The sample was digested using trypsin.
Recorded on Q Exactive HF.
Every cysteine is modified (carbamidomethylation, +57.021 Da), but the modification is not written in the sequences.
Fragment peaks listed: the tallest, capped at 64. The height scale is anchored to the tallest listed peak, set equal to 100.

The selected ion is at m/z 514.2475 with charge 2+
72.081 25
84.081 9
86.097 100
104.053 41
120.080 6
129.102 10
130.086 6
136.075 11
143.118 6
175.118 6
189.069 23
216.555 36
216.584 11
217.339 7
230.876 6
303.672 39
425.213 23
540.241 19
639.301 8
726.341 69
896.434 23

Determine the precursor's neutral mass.
The m/z less the proton mass (1.00728), all multiplied by 2, is 1026.480 Da.

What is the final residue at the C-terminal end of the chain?
R, arginine.

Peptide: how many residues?
It has 9 residues.

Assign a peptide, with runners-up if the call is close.
MGISVDYSR
Estimated probability: 99%
Next best: none found

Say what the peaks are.
175.118 y(1), 425.213 y(3), 540.241 y(4), 639.301 y(5), 726.341 y(6), 896.434 y(8), 189.069 b(2), 72.081 imm(V), 86.097 imm(L/I), 104.053 imm(M), 136.075 imm(Y)

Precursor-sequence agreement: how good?
Calc. m/z 514.2475, error 0.0 ppm.

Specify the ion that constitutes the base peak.
What appears at m/z 86.097 is imm(L/I), namely the immonium ion of leucine or isoleucine.

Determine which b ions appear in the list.
b2.